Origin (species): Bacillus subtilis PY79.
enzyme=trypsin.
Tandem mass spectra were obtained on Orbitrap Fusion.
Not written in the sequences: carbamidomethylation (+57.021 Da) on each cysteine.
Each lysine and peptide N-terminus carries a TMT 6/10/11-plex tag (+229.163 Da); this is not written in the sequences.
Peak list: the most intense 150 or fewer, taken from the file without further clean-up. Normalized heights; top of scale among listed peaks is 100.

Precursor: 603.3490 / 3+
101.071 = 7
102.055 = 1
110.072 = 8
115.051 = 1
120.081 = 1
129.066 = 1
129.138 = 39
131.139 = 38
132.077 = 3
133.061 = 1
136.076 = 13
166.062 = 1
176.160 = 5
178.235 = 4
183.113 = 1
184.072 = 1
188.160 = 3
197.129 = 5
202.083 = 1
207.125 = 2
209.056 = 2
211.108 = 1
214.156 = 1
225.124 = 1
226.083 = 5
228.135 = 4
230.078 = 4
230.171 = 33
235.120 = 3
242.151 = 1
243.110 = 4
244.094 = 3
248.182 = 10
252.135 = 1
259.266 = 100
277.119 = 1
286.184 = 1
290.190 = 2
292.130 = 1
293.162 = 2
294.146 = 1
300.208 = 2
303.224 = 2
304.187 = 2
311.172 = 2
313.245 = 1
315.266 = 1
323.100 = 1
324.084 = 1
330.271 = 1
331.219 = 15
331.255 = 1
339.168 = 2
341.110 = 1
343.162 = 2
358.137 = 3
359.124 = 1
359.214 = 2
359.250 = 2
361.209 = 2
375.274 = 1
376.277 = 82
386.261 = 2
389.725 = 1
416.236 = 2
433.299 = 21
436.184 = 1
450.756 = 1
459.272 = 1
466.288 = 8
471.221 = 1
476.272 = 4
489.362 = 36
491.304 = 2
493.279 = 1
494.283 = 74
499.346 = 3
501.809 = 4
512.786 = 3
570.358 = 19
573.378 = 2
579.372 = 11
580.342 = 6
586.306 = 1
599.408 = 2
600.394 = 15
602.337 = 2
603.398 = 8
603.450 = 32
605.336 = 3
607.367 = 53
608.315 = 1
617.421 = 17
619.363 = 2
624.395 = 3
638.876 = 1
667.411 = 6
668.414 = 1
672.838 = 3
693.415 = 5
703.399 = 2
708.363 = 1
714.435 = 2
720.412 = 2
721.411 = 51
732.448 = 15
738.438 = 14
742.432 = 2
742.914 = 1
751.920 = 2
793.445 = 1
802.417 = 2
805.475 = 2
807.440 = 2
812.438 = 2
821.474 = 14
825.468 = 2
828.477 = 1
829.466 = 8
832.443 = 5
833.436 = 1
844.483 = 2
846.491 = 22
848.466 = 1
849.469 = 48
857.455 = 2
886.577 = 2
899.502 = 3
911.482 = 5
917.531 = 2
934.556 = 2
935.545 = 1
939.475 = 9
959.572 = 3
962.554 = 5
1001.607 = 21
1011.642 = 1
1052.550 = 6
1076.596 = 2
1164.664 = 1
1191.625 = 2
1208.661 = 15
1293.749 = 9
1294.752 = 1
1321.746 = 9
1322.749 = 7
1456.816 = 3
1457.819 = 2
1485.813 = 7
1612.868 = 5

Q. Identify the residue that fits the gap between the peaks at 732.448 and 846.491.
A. The two peaks differ by 114.043; this matches asparagine (N), residue mass 114.043.

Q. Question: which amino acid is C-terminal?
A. Lysine, i.e. K.

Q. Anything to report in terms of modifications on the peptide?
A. Modifications to report: none.

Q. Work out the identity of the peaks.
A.
| m/z | ion |
|---|---|
| 376.277 | y1 |
| 494.283 | b2 |
| 607.367 | b3 |
| 721.411 | b4 |
| 849.469 | b5 |
| 129.138 | reporter |
| 131.139 | reporter |
| 489.362 | y2 |
| 230.171 | whole tag |
| 846.491 | y5 |
| 617.421 | y3 |
| 732.448 | y4 |
| 600.394 | y3-NH3 |
| 331.219 | b1 |
| 821.474 | a5 |
| 136.076 | immonium Y |
| 579.372 | a3 |
| 466.288 | a2 |
| 829.466 | y5-NH3 |
| 101.071 | immonium Q |
| 962.554 | b6 |
| 832.443 | b5-NH3 |
| 693.415 | a4 |
| 228.135 | internal IN |
| 476.272 | b2-H2O |
| 230.078 | internal ND |
| 243.110 | internal NQ |
| 358.137 | internal NDQ |
| 959.572 | y6 |
| 244.094 | internal DQ |
| 599.408 | y3-H2O |
| 303.224 | a1 |
| 1191.625 | b8 |
| 359.250 | y1-NH3 |
| 703.399 | b4-H2O |
| 714.435 | y4-H2O |
| 934.556 | a6 |
| 1076.596 | b7 |
| 343.162 | internal LND |
| 828.477 | y5-H2O |
| 214.156 | internal QL-CO |
| 493.279 | y10+++ |
| 202.083 | internal ND-CO |
| 242.151 | internal QL |
| 471.221 | internal QLND |

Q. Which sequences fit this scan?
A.
#1 TYINQLNDQIK (confidence 99%)